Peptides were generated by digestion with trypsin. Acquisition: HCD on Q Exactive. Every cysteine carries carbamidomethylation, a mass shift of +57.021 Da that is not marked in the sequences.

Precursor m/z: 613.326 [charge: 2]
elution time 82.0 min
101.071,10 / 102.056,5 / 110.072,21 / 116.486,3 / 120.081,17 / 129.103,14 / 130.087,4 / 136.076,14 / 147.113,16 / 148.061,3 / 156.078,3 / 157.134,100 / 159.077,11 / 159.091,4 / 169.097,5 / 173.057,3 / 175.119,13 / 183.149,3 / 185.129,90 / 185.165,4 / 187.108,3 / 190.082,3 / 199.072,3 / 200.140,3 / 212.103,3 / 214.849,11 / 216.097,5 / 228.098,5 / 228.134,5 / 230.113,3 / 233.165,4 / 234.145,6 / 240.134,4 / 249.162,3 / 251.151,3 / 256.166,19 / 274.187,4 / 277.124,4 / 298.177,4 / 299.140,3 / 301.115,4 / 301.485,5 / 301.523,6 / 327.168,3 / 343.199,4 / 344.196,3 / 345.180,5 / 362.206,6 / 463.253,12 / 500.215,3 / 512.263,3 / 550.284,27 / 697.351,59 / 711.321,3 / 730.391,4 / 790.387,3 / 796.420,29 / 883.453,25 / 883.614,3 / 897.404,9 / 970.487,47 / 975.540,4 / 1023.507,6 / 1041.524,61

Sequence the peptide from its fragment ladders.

The precursor's neutral mass is 1224.637 Da, given m/z 613.326 and charge 2+.

y ladder, read from the C-terminal end, beginning with water plus a proton (19.018):
y1 147.113: +128.095 = K
y2 234.145: +87.032 = S
y3 362.206: +128.061 = Q
y4 463.253: +101.047 = T
y5 550.284: +87.031 = S
y6 697.351: +147.067 = F
y7 796.420: +99.069 = V
y8 883.453: +87.033 = S
y9 970.487: +87.034 = S
y10 1041.524: +71.037 = A
Gap from the last y ion to MH+: 184.12 = a gap (could be A + L/I, in either order)

From the N-terminus, the b series, with one proton (1.007) as its origin:
b2 185.129: +184.122 = a gap (could be A + L/I, in either order)
b3 256.166: +71.037 = A
b4 343.199: +87.033 = S

Result: (184.122 Da)ASSVFSTQSK, incomplete where a mass is shown.

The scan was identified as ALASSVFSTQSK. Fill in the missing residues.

Gap 184.122 -> AL (184.121)
Peptide mass: 1224.635 Da (calculated).

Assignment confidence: 0.99
Peak annotations:
101.071  immonium Q
120.081  immonium F
129.103  y(1)-H2O
130.087  y(1)-NH3
147.113  y(1)
157.134  a(2)
159.077  AS internal
169.097  SV-H2O internal
185.129  b(2)
187.108  SV internal
212.103  TQ-H2O internal
216.097  QS internal
230.113  TQ internal
234.145  y(2)
256.166  b(3)
343.199  b(4)
344.196  y(3)-H2O
345.180  y(3)-NH3
362.206  y(3)
463.253  y(4)
512.263  y(10)-H2O^2
550.284  y(5)
697.351  y(6)
796.420  y(7)
883.453  y(8)
970.487  y(9)
1023.507  y(10)-H2O
1041.524  y(10)